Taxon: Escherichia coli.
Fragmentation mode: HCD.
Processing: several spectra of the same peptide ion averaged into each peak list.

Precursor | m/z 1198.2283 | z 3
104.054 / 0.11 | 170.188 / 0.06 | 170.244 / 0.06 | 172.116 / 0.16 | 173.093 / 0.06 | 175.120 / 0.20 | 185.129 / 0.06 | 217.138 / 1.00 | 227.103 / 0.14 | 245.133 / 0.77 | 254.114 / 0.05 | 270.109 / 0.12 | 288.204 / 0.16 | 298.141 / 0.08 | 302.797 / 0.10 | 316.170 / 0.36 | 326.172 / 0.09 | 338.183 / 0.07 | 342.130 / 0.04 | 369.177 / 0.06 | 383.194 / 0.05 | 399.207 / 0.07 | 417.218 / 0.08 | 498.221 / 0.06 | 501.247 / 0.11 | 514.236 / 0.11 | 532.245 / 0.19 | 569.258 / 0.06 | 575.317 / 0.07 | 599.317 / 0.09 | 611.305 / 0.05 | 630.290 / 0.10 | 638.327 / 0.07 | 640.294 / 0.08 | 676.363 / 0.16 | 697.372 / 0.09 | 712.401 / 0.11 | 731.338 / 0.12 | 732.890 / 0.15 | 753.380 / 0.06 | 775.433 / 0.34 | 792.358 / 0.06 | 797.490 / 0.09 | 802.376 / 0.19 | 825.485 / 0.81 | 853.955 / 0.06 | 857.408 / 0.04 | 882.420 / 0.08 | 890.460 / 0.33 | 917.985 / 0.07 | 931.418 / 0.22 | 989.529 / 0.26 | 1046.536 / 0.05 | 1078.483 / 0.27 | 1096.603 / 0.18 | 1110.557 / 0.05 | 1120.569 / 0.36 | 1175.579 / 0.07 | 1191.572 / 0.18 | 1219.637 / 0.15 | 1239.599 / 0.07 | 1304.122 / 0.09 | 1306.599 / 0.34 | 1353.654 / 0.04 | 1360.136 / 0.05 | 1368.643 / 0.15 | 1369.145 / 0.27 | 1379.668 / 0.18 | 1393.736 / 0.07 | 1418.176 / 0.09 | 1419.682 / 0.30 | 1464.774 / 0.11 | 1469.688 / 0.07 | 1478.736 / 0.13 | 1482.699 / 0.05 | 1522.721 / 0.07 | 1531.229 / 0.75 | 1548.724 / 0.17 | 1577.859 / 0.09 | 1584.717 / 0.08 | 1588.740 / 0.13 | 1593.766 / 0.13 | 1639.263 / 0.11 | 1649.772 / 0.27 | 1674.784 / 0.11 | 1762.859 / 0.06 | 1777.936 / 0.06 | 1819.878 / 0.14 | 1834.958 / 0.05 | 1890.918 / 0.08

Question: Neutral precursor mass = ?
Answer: With 1.00728 as the proton mass, (m/z − 1.00728) × 3 = 3591.663 Da.

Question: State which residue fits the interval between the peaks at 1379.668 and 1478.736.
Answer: A residue mass of 99.068, that of valine (V), matches the observed gap of 99.068.

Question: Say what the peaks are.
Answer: 175.120 (y1 +R), 288.204 (y2 +I), 575.317 (y5 +SAE), 676.363 (y6 +T), 775.433 (y7 +V), 890.460 (y8 +D), 989.529 (y9 +V), 1120.569 (y10 +M), 1219.637 (y11 +V), 1379.668 (y12 +C[+57.0215]), 1478.736 (y13 +V), 1593.766 (y14 +D), 1110.557 (y19²⁺), 1239.599 (y21²⁺ +EE), 1304.122 (y22²⁺ +E), 1368.643 (y23²⁺ +E), 1418.176 (y24²⁺ +V), 1482.699 (y25²⁺ +E), 1531.229 (y26²⁺ +P), 1639.263 (y28²⁺ +TD), 1674.784 (y29²⁺ +A), 245.133 (b2 +ML), 316.170 (b3 +A), 417.218 (b4 +T), 532.245 (b5 +D), 857.408 (b8 +PEV), 1360.136 (y23-NH3²⁺), 1522.721 (y26-NH3²⁺), 399.207 (b4-H2O), 514.236 (b5-H2O), 217.138 (a2), 173.093 (internal AT), 185.129 (internal LA), 227.103 (internal PE), 326.172 (internal PEV), 342.130 (internal DPE), 104.054 (M immonium), 1369.145 (y23²⁺ 13C)

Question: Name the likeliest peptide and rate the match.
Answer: MLATDPEVEEEEERLLDDVC[+57.0215]VMVDVTSAEIR (99%)

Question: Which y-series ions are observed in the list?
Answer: y1, y2, y5, y6, y7, y8, y9, y10, y11, y12, y13, y14, y19, y21, y22, y23, y24, y25, y26, y28 and y29.

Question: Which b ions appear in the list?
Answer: b2, b3, b4, b5 and b8.

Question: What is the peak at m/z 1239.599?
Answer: Ion: y21²⁺. m/z: 1239.599. Corresponds to the last 21 residues (EEERLLDDVCVMVDVTSAEIR), charge 2+.